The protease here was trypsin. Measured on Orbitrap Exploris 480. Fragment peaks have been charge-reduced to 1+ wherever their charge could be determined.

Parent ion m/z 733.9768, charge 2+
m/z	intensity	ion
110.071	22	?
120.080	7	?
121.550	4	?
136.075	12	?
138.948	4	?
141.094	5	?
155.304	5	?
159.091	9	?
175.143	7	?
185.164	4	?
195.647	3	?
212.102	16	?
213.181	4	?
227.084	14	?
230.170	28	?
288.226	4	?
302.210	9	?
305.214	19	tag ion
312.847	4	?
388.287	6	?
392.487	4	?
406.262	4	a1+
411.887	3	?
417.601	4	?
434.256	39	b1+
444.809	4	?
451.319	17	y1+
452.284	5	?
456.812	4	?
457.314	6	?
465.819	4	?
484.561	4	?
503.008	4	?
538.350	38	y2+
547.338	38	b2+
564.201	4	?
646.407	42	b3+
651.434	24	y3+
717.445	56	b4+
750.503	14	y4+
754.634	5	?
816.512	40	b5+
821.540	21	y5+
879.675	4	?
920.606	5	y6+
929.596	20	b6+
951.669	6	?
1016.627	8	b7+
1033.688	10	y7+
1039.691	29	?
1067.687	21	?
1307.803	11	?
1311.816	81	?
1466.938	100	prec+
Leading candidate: (+304.21)-ELVAVISK(+304.21)
Reliability: confident
Elemental formula: C55[13C]14H121N11[15N]4O18
Cleavages seen: 7 of 7
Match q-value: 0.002
Observed mass: 1465.939 Da